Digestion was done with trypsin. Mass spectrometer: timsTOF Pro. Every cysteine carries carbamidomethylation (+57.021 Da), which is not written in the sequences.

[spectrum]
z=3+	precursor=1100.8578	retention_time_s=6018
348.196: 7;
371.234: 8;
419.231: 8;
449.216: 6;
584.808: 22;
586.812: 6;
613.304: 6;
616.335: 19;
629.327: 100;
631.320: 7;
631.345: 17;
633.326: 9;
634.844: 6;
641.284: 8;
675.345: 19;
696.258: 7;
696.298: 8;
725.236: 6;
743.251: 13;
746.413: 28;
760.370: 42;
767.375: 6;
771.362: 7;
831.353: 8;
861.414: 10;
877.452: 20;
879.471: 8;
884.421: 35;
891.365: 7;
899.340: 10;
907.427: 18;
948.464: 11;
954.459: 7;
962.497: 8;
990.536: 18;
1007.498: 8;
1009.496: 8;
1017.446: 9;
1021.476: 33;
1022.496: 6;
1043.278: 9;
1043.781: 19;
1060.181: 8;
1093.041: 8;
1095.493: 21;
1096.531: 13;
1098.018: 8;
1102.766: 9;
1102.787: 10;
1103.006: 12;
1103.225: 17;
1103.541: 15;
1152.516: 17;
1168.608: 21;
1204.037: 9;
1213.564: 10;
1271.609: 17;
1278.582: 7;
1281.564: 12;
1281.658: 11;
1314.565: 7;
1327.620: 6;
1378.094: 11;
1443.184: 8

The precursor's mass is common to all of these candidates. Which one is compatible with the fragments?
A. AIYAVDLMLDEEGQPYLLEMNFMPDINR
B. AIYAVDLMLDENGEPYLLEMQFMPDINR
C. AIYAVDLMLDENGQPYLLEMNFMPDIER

C (AIYAVDLMLDENGQPYLLEMNFMPDIER).

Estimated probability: 99%
Labelled peaks:
348.196  b3
419.231  b4
616.335  internal-PYLLE
629.327  y5
633.326  b6
641.284  y10++
746.413  b7
760.370  y6
877.452  b8
884.421  y14++
907.427  y7
948.464  y15++
990.536  b9
1021.476  y8
1152.516  y9
1204.037  y20-NH3++
1281.564  y10